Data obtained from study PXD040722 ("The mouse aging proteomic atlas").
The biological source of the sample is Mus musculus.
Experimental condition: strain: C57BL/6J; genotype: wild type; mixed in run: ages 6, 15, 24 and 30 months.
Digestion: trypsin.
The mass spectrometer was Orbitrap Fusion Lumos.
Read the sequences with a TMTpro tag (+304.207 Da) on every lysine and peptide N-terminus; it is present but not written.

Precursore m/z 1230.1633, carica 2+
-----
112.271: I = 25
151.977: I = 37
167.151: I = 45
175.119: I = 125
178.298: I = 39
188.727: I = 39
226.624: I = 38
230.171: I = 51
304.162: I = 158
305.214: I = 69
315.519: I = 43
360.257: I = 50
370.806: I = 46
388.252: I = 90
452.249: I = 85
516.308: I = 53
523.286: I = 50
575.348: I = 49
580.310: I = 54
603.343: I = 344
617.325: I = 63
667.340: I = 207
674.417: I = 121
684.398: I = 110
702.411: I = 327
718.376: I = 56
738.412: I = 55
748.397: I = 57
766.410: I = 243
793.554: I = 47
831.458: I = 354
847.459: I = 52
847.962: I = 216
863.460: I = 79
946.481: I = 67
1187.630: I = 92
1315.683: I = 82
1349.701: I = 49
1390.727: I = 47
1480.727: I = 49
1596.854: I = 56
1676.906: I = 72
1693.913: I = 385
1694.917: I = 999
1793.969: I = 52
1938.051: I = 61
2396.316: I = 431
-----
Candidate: M(ox)AGSVPPALQLQDLTALEER - very high
Modified residues: oxidation on M1
Explained intensity: 53%
Cleavages seen: 14 of 19
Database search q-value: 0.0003
Source protein: Aspartate dehydrogenase domain-containing protein (Aspdh, Q9DCQ2)
Position in protein: 51-70
Neutral mass: 2458.312 Da
Order taken from the database: P7-L9, L11-Q12, A16-E18
Peaks accounted for: 175.12 = y1 | 304.16 = y2 | 617.33 = y5 | 718.38 = y6 | 831.46 = y7 | 946.48 = y8 | 1187.63 = y10 | 1315.68 = y11 | 1596.85 = y14 | 1693.91 = y15 | 847.46 = y15++ | 452.25 = b1 | 523.29 = b2 | 580.31 = b3 | 667.34 = b4 | 766.41 = b5 | 863.46 = b6 | 516.31 = b3-CH4SO | 603.34 = b4-CH4SO | 702.41 = b5-CH4SO | 748.40 = b5-H2O | 738.41 = a5 | 305.21 = intact tag